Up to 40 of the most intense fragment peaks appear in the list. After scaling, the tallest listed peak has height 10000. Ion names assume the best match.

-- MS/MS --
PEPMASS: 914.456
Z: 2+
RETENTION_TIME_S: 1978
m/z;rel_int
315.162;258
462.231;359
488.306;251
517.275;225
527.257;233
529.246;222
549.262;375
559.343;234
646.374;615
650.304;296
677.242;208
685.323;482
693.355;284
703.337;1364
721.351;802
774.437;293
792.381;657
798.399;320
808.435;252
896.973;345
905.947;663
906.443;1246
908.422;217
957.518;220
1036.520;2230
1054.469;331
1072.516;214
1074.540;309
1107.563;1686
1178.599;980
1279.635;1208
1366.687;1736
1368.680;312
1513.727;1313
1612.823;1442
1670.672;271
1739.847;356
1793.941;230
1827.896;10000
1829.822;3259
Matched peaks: [(488.31, "y4"), (559.34, "y5 +A"), (646.37, "y6 +S"), (774.44, "y7 +Q"), (1036.52, "y9 +DF"), (1107.56, "y10 +A"), (1178.60, "y11 +A"), (1279.64, "y12 +T"), (1366.69, "y13 +S"), (1513.73, "y14 +F"), (1612.82, "y15 +V"), (315.16, "b3 +SQV"), (462.23, "b4 +F"), (549.26, "b5 +S"), (650.30, "b6 +T"), (721.35, "b7 +A"), (792.38, "b8 +A"), (1054.47, "b10 +DF"), (798.40, "y15-NH3++"), (703.34, "b7-H2O"), (693.36, "a7"), (905.95, "prec-NH3++"), (1827.90, "prec"), (906.44, "prec-NH3++ M+1")]
Leading candidate: SQVFSTAADFQSAVEIK
Est. probability: 99%
Theoretical neutral mass: 1826.9050 Da; Explained intensity: 80%; Protein's organism: Periconia digitata; Residues the ladder does not order: S1-Q2, D9-F10, V14-K17

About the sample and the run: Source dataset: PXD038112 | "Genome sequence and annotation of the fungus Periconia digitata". The sample was taken from Periconia digitata. Recorded for this sample: strain: Y3 (CNCM I-4278); material: mycelium. Proteins were subjected to digestion with trypsin. Mass spectrometer: timsTOF Pro.